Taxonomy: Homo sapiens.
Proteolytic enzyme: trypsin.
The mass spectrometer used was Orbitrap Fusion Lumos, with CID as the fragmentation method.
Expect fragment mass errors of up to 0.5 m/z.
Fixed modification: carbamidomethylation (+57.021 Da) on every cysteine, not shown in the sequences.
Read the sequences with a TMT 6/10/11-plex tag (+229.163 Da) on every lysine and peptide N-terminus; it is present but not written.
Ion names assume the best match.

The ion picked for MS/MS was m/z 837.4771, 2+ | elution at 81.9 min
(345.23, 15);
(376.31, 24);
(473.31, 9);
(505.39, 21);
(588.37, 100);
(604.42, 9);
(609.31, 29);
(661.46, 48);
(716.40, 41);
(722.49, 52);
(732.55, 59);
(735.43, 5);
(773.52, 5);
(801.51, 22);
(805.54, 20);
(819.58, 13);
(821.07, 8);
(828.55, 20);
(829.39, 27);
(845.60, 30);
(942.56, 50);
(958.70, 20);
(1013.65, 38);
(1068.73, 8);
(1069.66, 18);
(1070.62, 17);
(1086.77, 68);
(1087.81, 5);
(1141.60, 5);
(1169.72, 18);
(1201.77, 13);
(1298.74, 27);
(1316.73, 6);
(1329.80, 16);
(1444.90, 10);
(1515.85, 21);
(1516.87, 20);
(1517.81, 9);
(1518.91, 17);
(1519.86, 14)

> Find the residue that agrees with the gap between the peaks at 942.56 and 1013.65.
Gap: 71.09 | Match: alanine (A) | Residue mass: 71.04

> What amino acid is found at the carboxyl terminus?
K, that is, lysine.

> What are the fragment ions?
376.31 = y1, 505.39 = y2, 604.42 = y3, 661.46 = y4, 732.55 = y5, 845.60 = y6, 958.70 = y7, 1086.77 = y8, 1201.77 = y9, 1329.80 = y10, 345.23 = b1, 473.31 = b2, 588.37 = b3, 716.40 = b4, 829.39 = b5, 942.56 = b6, 1013.65 = b7, 1169.72 = b9, 1298.74 = b10, 1068.73 = y8-H2O, 1069.66 = y8-NH3, 801.51 = a5, 1141.60 = a9, 1087.81 = y8 M+1

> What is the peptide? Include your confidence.
DQDQIIAGVEK - 99%

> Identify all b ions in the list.
b1, b2, b3, b4, b5, b6, b7, b9 and b10.